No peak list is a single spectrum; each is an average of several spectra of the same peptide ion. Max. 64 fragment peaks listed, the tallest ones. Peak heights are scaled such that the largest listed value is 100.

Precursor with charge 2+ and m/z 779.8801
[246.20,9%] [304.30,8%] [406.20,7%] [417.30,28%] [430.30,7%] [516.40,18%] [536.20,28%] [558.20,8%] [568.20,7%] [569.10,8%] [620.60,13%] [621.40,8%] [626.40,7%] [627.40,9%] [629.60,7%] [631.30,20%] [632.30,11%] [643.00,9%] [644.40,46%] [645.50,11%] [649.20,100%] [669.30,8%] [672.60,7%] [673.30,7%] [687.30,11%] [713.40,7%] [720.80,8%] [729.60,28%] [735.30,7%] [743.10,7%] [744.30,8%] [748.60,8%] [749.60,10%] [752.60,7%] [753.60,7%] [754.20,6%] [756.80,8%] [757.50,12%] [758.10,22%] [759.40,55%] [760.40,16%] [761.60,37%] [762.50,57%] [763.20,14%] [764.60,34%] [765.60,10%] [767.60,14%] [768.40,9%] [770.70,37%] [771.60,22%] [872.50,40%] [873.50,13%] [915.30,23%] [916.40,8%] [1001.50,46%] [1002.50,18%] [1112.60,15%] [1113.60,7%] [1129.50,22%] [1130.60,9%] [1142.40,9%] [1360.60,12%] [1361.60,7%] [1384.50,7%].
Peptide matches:
  TPCQQELDQVLER (prob. 99%)
PTMs: none
Elemental formula: C64H107N19O24S
Explained intensity: 50%
Bonds covered: 12 of 12
Organism: Rattus norvegicus
Peak labels:
y6: 759.40
y5: 644.40
y8: 1001.50
y7: 872.50
parent-18(2+): 770.70
y12(2+): 729.60
y3: 417.30
b8: 915.30
y9: 1129.50
y8 iso1: 1002.50
y4: 516.40
y6 iso1: 760.40
y9-17: 1112.60
y7 iso1: 873.50
y11: 1360.60
y5 iso1: 645.50
b6: 687.30
y9 iso1: 1130.60
y5-17: 627.40
b10: 1142.40
b5: 558.20
y2: 304.30
b8 iso1: 916.40
b6-18: 669.30
y10(2+): 629.60
b4: 430.30
y11 iso1: 1361.60
b12: 1384.50
y9-17 iso1: 1113.60
y5-18: 626.40

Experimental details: Sample from Rattus norvegicus. Fragmented by CID. Expect fragment mass errors of up to 0.5 m/z.